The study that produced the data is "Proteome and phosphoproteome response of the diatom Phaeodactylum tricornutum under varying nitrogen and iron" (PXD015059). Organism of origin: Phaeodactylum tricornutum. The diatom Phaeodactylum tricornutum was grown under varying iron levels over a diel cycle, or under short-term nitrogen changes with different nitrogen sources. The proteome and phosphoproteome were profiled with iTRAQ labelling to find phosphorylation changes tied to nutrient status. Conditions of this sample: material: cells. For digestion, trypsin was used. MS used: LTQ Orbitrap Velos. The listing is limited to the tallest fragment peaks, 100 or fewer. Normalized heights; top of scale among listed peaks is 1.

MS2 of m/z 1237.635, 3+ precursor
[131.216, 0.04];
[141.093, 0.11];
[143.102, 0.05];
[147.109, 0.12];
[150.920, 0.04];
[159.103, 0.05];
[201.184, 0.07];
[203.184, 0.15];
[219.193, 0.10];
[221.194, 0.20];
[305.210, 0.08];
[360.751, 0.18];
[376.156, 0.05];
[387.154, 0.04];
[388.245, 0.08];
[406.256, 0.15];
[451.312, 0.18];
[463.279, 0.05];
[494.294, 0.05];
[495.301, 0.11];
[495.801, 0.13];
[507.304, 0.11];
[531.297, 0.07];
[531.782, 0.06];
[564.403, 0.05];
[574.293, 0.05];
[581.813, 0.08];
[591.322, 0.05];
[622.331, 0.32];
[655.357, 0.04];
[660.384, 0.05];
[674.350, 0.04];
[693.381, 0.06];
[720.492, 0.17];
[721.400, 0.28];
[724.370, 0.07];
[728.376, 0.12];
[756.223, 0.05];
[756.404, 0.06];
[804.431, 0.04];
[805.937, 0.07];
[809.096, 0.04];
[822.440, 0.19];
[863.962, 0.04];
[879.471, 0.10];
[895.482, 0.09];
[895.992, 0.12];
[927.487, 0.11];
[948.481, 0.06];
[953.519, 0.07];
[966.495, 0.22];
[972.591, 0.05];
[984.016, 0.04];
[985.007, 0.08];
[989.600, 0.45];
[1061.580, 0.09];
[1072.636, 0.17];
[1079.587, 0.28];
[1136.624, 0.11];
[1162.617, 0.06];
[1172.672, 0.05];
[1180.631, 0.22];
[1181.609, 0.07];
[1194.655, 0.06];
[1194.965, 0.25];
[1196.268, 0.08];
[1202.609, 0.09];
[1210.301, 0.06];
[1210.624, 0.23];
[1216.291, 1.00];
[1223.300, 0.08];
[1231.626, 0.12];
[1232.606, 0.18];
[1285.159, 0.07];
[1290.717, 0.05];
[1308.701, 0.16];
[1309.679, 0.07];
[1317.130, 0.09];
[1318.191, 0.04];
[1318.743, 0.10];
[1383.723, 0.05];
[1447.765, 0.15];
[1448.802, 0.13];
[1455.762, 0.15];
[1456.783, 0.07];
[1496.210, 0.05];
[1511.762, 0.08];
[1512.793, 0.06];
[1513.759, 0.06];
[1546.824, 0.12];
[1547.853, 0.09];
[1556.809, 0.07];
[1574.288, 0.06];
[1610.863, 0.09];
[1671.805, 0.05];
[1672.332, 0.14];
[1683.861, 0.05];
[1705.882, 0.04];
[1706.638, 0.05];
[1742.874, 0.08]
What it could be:
#1 (+304.21)-TTDVTGSITQFTADDGSVVEM(+15.99)VM(+15.99)PGDRIK(+304.21) - 99%
Calculated mass: 3709.8640 Da
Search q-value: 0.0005
Protein match: Elongation factor Tu, chloroplastic (tufA, A0T0K6)
Residues: 345-373
Species: Phaeodactylum tricornutum
Observed mass: 3709.883 Da
Fragment ions:
cleaved tag 305.210
y3^2+ 360.751
b1 406.256
y1 451.312
y6^2+ 495.301
y6^2+ iso1 495.801
b2 507.304
y2 564.403
b3 622.331
y3 720.492
b4 721.400
y10^2+ 756.404
b5-H2O 804.431
y11^2+ 805.937
b5 822.440
b6 879.471
y14^2+ 927.487
b7-H2O 948.481
b7 966.495
y6-NH3 972.591
y15^2+ 985.007
y6 989.600
b8-H2O 1061.580
y7-CH4SO 1072.636
b8 1079.587
y7 1136.624
b9-H2O 1162.617
b9 1180.631
precursor-CH4SO^3+ 1216.291
precursor-H2O^3+ 1231.626
b10 1308.701
y9-CH4SO 1318.743
b11 1455.762
y10 1511.762
b12 1556.809
y11 1610.863
b14 1742.874